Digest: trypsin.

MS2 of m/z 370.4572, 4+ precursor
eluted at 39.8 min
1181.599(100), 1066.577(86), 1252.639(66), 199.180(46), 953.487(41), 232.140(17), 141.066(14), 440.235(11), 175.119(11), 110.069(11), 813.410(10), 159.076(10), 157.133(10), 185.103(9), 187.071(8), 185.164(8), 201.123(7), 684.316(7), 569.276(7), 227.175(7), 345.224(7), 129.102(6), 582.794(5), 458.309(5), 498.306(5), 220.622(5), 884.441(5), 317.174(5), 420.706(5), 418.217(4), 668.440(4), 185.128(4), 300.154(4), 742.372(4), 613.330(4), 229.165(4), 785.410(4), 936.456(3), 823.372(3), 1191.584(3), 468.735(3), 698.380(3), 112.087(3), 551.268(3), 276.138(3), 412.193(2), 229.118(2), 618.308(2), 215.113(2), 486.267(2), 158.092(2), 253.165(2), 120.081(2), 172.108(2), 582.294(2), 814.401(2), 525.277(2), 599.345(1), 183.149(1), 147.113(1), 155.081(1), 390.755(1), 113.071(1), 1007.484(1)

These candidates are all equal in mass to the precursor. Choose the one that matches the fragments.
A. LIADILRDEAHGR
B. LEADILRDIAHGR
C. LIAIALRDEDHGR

A, that is, LIADILRDEAHGR.

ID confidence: very strong
Matched peaks:
| m/z | ion |
|---|---|
| 110.07 | immonium H |
| 112.09 | immonium R-NH3 |
| 157.13 | int IA-CO |
| 158.09 | y1-NH3 |
| 159.08 | int AD-CO |
| 175.12 | y1 |
| 185.10 | y3++ |
| 185.13 | int IA |
| 187.07 | int AD |
| 199.18 | a2 |
| 201.12 | int DI-CO |
| 215.11 | y2-NH3 |
| 220.62 | y4++ |
| 227.18 | b2 |
| 229.12 | int DI |
| 232.14 | y2 |
| 276.14 | y5-H2O++ |
| 300.15 | int IAD |
| 412.19 | y7-NH3++ |
| 418.22 | y11+++ |
| 420.71 | y7++ |
| 440.24 | y4 |
| 468.74 | y8-NH3++ |
| 498.31 | int DILR |
| 525.28 | y9-NH3++ |
| 551.27 | y5-H2O |
| 569.28 | y5 |
| 582.29 | y10-H2O++ |
| 582.79 | y10-NH3++ |
| 618.31 | y11-NH3++ |
| 823.37 | y7-NH3 |
| 936.46 | y8-NH3 |
| 953.49 | y8 |
| 1066.58 | y9 |
| 1181.60 | y10 |
| 1252.64 | y11 |